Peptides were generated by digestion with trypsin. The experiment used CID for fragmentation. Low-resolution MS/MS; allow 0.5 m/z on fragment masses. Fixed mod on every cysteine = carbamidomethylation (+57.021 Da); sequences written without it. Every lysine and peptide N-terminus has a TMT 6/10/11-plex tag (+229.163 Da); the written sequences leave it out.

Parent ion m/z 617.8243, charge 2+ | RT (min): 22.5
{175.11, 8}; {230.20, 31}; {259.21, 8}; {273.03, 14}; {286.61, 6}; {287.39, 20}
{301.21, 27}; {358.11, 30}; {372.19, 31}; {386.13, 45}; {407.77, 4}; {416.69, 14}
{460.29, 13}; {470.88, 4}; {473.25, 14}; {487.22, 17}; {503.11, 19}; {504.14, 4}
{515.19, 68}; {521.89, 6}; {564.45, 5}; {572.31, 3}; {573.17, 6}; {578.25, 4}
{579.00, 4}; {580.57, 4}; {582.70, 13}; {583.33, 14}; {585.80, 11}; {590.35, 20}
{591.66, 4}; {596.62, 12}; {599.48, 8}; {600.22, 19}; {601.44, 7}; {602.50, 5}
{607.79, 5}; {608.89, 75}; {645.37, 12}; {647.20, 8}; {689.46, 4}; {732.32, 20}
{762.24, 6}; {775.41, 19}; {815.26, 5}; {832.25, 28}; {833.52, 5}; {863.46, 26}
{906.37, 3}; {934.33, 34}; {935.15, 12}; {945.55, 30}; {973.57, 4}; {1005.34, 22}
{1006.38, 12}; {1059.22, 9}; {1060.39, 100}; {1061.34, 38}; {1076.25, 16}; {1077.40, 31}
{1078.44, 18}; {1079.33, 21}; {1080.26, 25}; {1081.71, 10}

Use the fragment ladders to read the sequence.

The uncharged mass of the precursor at m/z 617.8243 (2+) is 1233.634 Da.

y series | from C-terminus | start H2O + H+ (19.018):
y1 175.11: +156.09 = R
y(n) 460.29: +285.18 = tentatively E + R, or V + W, order unknown
y(n) 645.37: +185.08 = tentatively A + N, or G + Q, order unknown
y(n) 732.32: +86.95 = S
y(n) 863.46: +131.14 = M
y(n) 934.33: +70.87 = A
The last y ion falls 300.31 short of MH+, which corresponds to A with the terminal +229.16

b ladder, starting at 1.007 for a proton, read from the N-terminus:
b1 301.21: +300.20 = A with the terminal +229.16
b2 372.19: +70.98 = A
b3 503.11: +130.92 = M
b4 590.35: +87.24 = S
b5 647.20: +56.85 = G
b6 775.41: +128.21 = Q
b7 832.25: +56.84 = G
b8 945.55: +113.30 = L/I
b9 1060.39: +114.84 = D
Whole peptide (MH+, less water) minus the last b ion: 156.24 = R

The peptide in the match is AAMSGQGIDR, at 1233.634 Da by calculation. The ladders do not distinguish L from I.

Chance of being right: 0.99
Explained peaks:
mz,ion
175.11,y1
273.03,a1 or y2-NH3
301.21,b1
372.19,b2
386.13,y3-NH3
460.29,y4
503.11,b3
504.14,b3 isotope
572.31,b4-H2O
590.35,b4
608.89,precursor-H2O++
645.37,y6
647.20,b5
732.32,y7
775.41,b6
815.26,b7-NH3
832.25,b7
863.46,y8
934.33,y9
935.15,y9 isotope
945.55,b8
1060.39,b9
1061.34,b9 isotope